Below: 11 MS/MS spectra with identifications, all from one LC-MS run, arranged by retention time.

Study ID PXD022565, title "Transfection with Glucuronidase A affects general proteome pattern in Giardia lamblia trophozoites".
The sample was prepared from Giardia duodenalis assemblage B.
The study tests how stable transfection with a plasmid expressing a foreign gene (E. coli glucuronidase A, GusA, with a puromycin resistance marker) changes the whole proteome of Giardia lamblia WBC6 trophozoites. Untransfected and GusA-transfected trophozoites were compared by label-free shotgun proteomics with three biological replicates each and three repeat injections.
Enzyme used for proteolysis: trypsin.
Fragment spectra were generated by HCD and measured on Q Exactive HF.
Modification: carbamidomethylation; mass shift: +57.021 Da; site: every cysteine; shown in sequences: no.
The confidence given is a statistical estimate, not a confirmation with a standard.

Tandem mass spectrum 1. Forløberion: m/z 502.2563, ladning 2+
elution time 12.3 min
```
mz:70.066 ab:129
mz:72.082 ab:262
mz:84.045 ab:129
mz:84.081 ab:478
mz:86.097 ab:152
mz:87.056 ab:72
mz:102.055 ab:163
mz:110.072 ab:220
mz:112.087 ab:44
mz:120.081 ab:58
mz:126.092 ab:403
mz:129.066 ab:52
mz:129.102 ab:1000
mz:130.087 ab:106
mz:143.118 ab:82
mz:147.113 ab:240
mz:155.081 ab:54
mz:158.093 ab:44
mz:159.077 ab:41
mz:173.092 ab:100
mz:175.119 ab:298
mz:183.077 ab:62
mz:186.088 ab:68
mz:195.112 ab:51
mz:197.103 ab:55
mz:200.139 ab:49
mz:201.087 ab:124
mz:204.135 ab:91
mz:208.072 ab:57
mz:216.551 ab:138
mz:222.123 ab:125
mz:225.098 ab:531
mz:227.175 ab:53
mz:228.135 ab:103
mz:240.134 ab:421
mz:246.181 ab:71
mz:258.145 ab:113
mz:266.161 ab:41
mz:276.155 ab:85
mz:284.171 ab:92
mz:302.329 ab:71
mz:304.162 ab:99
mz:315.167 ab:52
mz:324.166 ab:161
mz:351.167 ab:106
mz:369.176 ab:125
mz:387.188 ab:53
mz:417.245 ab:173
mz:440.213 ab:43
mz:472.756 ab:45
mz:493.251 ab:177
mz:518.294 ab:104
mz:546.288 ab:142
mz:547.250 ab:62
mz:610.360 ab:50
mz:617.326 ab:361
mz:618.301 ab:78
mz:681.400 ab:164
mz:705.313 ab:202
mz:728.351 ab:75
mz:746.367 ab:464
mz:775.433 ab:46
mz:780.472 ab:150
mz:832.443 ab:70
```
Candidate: EKEAEIER
Conf.: almost certain, 99%
Assignments: imm E-H2O at 84.045, imm K-NH3 at 84.081, imm L/I at 86.097, a1 at 102.055, imm R-NH3 at 112.087, y1-NH3 at 158.093, y1 at 175.119, b2-H2O at 240.134, b2 at 258.145, y2 at 304.162, b3-H2O at 369.176, b3 at 387.188, y3 at 417.245, b4-H2O at 440.213, parent-H2O++ at 493.251, y4 at 546.288, y5 at 617.326, y6-H2O at 728.351, y6 at 746.367

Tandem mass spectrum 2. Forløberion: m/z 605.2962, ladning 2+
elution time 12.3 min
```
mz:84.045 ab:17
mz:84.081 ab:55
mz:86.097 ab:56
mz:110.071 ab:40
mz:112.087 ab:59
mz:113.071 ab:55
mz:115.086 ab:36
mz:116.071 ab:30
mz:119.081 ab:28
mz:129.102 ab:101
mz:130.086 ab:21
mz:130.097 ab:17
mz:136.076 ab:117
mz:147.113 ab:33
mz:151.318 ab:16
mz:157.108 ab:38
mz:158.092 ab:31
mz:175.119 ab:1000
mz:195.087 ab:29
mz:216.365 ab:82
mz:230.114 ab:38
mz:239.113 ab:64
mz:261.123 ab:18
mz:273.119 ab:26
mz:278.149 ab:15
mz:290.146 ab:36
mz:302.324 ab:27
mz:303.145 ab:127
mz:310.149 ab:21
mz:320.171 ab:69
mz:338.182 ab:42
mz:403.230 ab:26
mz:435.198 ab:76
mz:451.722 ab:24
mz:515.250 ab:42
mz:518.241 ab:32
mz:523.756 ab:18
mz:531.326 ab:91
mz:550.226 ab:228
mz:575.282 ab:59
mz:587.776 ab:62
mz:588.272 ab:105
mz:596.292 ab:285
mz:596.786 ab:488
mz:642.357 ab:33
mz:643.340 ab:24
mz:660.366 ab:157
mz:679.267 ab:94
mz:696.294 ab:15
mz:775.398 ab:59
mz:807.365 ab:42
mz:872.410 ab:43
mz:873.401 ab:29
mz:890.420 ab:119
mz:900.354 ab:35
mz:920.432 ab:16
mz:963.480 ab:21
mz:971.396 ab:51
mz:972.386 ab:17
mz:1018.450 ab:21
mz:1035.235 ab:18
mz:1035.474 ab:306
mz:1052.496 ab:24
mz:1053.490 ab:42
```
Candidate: YRDDEKIDR
Conf.: almost certain, 99%
Assignments: imm E-H2O at 84.045, imm K-NH3 at 84.081, imm L/I at 86.097, imm R-NH3 at 112.087, imm Y at 136.076, y1-H2O at 157.108, y1-NH3 at 158.092, y1 at 175.119, y2-NH3 at 273.119, y2 at 290.146, b2-NH3 at 303.145, b2 at 320.171, y3 at 403.230, b3 at 435.198, b7-H2O++ at 451.722, y8-NH3++ at 515.250, b8++ at 518.241, y4 at 531.326, b4 at 550.226, parent-H2O++ at 596.292, parent-NH3++ at 596.786, y5-H2O at 642.357, y5-NH3 at 643.340, y5 at 660.366, b5 at 679.267, y6 at 775.398, b6 at 807.365, y7-H2O at 872.410, y7-NH3 at 873.401, y7 at 890.420, b8-NH3 at 1018.450, b8 at 1035.474

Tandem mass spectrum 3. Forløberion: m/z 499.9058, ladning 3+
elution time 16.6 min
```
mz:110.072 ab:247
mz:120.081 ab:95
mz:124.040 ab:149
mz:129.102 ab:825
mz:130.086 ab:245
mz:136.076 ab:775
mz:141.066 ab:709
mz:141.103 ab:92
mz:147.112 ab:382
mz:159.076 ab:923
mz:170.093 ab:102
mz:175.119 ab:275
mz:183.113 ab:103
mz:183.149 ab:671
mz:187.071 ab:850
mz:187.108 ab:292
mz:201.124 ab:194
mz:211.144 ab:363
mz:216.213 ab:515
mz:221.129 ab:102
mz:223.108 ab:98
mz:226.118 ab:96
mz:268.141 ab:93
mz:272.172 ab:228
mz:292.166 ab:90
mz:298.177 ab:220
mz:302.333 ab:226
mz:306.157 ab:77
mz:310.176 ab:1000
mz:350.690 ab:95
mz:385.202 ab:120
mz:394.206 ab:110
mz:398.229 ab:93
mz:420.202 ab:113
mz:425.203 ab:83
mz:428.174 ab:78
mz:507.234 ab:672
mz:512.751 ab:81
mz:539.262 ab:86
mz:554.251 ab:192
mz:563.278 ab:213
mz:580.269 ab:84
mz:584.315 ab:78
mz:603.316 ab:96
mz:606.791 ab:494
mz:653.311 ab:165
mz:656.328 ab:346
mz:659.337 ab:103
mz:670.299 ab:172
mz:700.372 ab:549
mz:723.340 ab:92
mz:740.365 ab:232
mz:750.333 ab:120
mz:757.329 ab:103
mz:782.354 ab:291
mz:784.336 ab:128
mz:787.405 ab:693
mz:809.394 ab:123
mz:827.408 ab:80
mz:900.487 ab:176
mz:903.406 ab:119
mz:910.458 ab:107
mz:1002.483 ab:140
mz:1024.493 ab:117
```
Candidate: GEVSTNKEVEDYK
Conf.: almost certain, 99%
Assignments: y1-H2O at 129.102, y1-NH3 at 130.086, imm Y at 136.076, y1 at 147.112, a2 at 159.076, b2 at 187.071, y2-H2O at 292.166, y2 at 310.176, y3 at 425.203, y8++ at 512.751, y4 at 554.251, y9++ at 563.278, y10++ at 606.791, y5 at 653.311, y11++ at 656.328, y6 at 782.354, y7 at 910.458, y8 at 1024.493

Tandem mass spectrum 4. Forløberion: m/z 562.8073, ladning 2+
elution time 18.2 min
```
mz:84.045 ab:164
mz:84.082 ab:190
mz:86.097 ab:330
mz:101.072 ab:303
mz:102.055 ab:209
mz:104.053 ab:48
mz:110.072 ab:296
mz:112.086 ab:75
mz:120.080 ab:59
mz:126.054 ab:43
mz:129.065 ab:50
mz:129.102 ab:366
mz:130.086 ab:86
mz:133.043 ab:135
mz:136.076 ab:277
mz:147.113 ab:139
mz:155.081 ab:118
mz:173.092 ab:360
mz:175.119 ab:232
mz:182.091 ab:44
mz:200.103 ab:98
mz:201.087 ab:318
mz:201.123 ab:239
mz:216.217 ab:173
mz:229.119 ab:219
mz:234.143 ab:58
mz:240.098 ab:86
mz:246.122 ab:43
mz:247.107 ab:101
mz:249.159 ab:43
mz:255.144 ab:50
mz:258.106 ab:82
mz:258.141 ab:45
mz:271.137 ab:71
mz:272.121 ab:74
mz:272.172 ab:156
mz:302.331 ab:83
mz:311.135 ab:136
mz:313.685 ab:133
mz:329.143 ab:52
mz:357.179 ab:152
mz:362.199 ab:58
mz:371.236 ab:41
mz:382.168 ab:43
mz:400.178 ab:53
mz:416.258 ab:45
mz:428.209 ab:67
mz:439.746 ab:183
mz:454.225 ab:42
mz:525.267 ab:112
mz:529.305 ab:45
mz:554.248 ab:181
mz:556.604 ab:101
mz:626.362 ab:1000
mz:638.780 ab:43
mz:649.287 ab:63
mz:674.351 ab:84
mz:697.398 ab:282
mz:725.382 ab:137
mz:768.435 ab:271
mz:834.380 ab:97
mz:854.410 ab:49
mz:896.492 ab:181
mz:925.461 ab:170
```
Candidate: VEQAAPSAVPR
Conf.: almost certain, 99%
Assignments: imm E-H2O at 84.045, imm Q at 101.072, imm E at 102.055, imm R-NH3 at 112.086, y1 at 175.119, a2 at 201.123, b2 at 229.119, y2-NH3 at 255.144, internal QAA at 271.137, y2 at 272.172, internal EQA-H2O at 311.135, y6++ at 313.685, internal EQA at 329.143, b3 at 357.179, y3 at 371.236, b4 at 428.209, y9-H2O++ at 439.746, y5 at 529.305, y6 at 626.362, y7 at 697.398, y8 at 768.435, y9 at 896.492
Probable second peptide in the scan: AEAESLYQSK [z=2] - y1 at 147.113, b2 at 201.087, y2 at 234.143, b3 at 272.121, y4 at 525.267, y6 at 725.382, y8 at 925.461

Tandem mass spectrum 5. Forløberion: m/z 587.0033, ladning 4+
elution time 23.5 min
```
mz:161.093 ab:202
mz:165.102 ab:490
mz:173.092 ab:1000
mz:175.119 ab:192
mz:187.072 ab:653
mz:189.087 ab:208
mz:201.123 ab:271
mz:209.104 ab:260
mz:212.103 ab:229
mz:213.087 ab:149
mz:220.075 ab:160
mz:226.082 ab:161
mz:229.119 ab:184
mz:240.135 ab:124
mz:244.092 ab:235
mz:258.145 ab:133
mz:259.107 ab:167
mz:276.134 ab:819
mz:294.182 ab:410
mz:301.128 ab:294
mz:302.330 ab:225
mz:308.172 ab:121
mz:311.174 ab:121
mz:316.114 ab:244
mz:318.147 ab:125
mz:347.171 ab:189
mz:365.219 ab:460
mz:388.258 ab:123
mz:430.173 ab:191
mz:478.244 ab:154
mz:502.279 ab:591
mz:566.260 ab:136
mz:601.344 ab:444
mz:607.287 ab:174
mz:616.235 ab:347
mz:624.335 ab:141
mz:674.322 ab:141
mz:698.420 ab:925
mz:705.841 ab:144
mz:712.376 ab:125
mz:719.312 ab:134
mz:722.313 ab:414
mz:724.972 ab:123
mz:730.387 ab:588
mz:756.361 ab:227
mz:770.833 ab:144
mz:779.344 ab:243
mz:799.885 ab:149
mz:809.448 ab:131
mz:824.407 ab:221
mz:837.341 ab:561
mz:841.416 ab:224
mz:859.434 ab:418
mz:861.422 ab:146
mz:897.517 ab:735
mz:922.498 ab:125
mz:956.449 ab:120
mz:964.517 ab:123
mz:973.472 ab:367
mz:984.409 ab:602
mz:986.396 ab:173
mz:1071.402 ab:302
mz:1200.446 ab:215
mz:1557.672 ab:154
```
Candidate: ATGEEYHPDENENEEVHAFK
Conf.: highly likely, 90%
Assignments: b2 at 173.092, y5+++ at 201.123, b3-H2O at 212.103, y2 at 294.182, internal VHA at 308.172, internal GEE at 316.114, y3 at 365.219, internal EYH at 430.173, y8-H2O++ at 478.244, y4 at 502.279, y5 at 601.344, y6-H2O at 712.376, y12-NH3++ at 722.313, y18+++ at 724.972, y6 at 730.387, y13-NH3++ at 770.833, y13++ at 779.344, y7-H2O at 841.416, y7 at 859.434, y8-NH3 at 956.449, y8 at 973.472, y13 at 1557.672
Probable second peptide in the scan: FQAQPNVIQK [z=2] - b2 at 276.134, b3 at 347.171, y3 at 388.258, y6 at 698.420, y8 at 897.517

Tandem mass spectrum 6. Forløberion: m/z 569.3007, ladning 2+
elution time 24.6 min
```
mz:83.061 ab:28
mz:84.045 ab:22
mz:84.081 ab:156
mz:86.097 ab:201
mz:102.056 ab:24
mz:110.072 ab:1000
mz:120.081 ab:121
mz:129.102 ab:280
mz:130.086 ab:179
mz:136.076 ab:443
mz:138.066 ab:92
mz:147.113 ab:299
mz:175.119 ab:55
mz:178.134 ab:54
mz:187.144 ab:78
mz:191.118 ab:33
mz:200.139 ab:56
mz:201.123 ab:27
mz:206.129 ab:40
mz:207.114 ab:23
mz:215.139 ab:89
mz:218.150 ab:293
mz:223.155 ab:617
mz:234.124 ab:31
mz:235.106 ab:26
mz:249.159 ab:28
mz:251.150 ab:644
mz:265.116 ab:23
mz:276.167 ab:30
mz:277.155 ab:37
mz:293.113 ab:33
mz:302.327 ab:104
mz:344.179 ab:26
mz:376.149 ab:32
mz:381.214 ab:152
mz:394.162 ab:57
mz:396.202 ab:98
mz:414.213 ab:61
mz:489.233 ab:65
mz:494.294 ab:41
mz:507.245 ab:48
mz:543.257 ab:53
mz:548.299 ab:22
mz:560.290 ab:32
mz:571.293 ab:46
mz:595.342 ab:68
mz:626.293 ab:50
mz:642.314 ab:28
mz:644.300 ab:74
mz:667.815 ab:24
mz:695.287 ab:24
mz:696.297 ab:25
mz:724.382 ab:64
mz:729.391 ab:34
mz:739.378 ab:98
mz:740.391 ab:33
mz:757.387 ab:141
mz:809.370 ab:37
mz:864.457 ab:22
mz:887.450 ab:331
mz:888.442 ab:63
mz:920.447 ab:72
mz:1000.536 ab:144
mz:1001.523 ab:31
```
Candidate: HLYETLYAK
Conf.: almost certain, 99%
Assignments: imm E-H2O at 84.045, imm K-NH3 at 84.081, imm L/I at 86.097, imm E at 102.056, imm H at 110.072, y1-H2O at 129.102, y1-NH3 at 130.086, imm Y at 136.076, y1 at 147.113, internal TL-CO at 187.144, y2-H2O at 200.139, y2-NH3 at 201.123, internal YA-CO at 207.114, internal TL at 215.139, y2 at 218.150, a2 at 223.155, internal YA at 235.106, internal LY-CO at 249.159, b2 at 251.150, internal YE-CO at 265.116, internal LY at 277.155, internal YE at 293.113, internal ETL at 344.179, internal YET-H2O at 376.149, y3 at 381.214, internal YET at 394.162, b3-H2O at 396.202, b3 at 414.213, y4 at 494.294, internal LYET at 507.245, b4 at 543.257, parent-H2O++ at 560.290, y5 at 595.342, b5-H2O at 626.293, b5 at 644.300, y6 at 724.382, a6 at 729.391, b6-H2O at 739.378, b6 at 757.387, y7 at 887.450, b7 at 920.447, y8 at 1000.536

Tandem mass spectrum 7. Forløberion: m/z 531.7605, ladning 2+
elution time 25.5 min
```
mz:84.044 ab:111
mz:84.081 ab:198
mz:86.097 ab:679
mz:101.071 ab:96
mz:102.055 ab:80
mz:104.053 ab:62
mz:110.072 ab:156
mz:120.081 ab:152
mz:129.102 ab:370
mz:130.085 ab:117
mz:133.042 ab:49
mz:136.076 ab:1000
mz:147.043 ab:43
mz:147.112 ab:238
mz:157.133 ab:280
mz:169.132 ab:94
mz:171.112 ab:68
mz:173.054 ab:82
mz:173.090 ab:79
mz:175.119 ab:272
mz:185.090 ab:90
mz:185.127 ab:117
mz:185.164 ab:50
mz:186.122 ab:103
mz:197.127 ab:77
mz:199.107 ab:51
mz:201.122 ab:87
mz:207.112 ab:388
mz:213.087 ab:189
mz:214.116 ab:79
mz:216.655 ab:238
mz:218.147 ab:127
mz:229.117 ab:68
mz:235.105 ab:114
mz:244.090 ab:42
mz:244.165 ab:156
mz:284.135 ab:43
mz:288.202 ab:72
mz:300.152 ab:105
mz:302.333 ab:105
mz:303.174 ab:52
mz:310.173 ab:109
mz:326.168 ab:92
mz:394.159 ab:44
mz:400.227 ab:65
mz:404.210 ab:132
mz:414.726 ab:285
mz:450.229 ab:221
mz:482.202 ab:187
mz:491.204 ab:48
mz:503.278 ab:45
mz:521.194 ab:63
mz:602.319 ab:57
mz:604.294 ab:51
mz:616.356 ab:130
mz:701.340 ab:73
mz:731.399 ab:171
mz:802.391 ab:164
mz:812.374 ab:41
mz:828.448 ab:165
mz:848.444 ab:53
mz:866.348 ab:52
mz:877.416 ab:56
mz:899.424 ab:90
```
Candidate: YPTEYVYK
Conf.: almost certain, 99%
Assignments: imm E-H2O at 84.044, imm K-NH3 at 84.081, imm E at 102.055, y1-H2O at 129.102, y1-NH3 at 130.085, imm Y at 136.076, y1 at 147.112, y2 at 310.173, internal TEY at 394.159, y7++ at 450.229, b4 at 491.204, y5 at 701.340, y6 at 802.391

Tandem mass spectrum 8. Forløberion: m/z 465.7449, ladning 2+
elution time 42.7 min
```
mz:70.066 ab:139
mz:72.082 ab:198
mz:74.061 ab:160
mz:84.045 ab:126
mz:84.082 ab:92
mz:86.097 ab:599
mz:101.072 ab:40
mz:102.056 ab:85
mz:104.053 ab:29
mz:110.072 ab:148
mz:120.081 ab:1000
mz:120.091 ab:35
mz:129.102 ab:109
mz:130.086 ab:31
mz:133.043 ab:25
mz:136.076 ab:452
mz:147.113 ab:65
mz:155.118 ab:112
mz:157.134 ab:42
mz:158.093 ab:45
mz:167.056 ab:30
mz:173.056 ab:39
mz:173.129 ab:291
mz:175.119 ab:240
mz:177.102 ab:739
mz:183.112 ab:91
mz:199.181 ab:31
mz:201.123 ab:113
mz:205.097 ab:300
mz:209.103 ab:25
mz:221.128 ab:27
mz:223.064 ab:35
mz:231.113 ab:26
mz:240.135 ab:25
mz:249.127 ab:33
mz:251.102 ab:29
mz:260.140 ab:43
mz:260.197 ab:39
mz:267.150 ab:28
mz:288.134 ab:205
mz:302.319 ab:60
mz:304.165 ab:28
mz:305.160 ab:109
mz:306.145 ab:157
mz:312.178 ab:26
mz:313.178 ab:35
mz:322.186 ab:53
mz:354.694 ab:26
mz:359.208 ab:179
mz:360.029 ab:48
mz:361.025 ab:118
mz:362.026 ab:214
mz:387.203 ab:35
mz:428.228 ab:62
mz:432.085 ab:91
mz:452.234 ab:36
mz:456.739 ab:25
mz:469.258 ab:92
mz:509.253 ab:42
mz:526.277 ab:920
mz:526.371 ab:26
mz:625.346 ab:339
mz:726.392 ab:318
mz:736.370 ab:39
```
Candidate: GFTVGFFR
Conf.: almost certain, 99%
Assignments: imm V at 72.082, imm T at 74.061, imm F at 120.081, y1-NH3 at 158.093, internal TV-CO at 173.129, y1 at 175.119, a2 at 177.102, internal TV-H2O at 183.112, internal TV at 201.123, b2 at 205.097, b3-H2O at 288.134, internal VGF at 304.165, y2-NH3 at 305.160, b3 at 306.145, y5++ at 313.178, y2 at 322.186, y6-H2O++ at 354.694, b4-H2O at 387.203, y7-H2O++ at 428.228, parent-H2O++ at 456.739, y3 at 469.258, y4-NH3 at 509.253, y4 at 526.277, y5 at 625.346, y6 at 726.392

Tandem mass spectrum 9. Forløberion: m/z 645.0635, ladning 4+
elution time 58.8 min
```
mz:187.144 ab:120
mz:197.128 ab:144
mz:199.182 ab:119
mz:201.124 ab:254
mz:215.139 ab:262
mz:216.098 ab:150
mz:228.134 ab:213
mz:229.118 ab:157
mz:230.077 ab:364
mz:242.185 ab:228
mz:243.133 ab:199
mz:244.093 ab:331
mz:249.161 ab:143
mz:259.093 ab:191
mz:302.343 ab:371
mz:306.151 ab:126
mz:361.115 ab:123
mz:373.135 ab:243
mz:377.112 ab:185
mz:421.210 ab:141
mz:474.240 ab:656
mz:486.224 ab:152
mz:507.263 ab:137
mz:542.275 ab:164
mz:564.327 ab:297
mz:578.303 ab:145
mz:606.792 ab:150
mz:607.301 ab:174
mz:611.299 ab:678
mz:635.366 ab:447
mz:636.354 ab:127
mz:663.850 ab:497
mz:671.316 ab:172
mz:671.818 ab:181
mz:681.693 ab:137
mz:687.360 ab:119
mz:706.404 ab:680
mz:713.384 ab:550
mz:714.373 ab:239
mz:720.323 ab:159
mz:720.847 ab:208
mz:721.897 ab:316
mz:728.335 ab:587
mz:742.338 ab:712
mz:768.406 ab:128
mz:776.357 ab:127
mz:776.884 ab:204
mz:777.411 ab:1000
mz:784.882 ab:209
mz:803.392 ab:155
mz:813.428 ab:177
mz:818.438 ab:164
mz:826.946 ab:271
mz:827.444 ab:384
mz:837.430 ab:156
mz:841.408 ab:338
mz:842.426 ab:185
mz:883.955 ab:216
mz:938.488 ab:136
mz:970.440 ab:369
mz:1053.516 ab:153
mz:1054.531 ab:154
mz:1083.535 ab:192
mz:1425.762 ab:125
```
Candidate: SADNM[Oxidation]YLTIKEEIDTMAANFRK
Conf.: highly likely, 90%
Assignments: y4 at 564.327, y5 at 635.366, y17+++ at 681.693, y6 at 706.404, y13++ at 776.884, y7 at 837.430, y15++ at 883.955, y8 at 938.488, y9 at 1053.516

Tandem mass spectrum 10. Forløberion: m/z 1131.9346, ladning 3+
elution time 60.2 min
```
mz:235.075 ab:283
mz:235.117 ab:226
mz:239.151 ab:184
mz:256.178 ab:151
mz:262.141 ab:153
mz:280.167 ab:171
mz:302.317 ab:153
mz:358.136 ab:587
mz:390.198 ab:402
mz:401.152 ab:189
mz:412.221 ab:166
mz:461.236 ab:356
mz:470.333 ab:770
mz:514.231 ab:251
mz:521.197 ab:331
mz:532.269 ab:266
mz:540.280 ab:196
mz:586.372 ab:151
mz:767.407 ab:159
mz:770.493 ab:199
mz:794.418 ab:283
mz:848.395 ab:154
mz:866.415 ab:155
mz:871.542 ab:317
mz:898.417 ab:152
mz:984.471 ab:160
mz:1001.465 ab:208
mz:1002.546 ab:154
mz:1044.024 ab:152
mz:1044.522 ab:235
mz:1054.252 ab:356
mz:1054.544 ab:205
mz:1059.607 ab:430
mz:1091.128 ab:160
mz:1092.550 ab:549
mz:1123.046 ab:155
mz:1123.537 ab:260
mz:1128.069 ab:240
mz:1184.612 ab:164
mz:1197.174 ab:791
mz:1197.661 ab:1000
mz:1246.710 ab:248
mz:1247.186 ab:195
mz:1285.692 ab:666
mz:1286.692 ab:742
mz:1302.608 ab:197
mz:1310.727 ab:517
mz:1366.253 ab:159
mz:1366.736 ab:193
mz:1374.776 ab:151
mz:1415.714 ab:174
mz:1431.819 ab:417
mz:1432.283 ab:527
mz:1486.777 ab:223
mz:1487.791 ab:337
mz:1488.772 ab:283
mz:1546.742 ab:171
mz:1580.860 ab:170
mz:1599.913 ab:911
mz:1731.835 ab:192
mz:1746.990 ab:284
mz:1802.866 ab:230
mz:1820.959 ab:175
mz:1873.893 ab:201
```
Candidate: M[Oxidation]SPSINQGAVPDLALHFPQSFTVTQLQPLIK
Conf.: highly likely, 90%
Assignments: b2 at 235.075, b4-H2O at 401.152, internal PSIN at 412.221, y4 at 470.333, b5-H2O at 514.231, internal PSINQ at 540.280, b10 at 1001.465, y19++ at 1091.128, y21++ at 1197.174, y22++ at 1246.710, y24++ at 1310.727, y25-NH3++ at 1366.253, y12 at 1374.776, y14 at 1599.913, y15 at 1746.990, b18-H2O at 1873.893

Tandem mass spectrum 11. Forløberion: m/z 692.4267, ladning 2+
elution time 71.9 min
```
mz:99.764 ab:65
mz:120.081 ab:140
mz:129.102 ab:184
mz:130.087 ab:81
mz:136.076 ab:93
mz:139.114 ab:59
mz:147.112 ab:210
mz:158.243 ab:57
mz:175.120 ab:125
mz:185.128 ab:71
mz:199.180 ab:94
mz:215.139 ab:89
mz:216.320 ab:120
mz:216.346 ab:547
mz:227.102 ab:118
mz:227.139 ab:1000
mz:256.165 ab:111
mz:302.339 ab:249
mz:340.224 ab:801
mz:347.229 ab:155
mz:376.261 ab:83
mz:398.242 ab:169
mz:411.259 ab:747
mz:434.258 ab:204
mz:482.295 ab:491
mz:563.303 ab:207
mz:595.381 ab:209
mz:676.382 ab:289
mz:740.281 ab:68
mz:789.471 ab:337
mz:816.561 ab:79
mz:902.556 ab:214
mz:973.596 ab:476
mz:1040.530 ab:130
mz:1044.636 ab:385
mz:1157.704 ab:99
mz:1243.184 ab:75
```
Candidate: [Acetyl]-ALLAAILLESSLK
Conf.: almost certain, 99%
Assignments: y1-H2O at 129.102, y1-NH3 at 130.087, y1 at 147.112, internal LA at 185.128, b2 at 227.139, internal LAA at 256.165, b3 at 340.224, y3 at 347.229, b4 at 411.259, y4 at 434.258, b5 at 482.295, y5 at 563.303, b6 at 595.381, y6 at 676.382, y7 at 789.471, y8 at 902.556, y9 at 973.596, y10 at 1044.636, y11 at 1157.704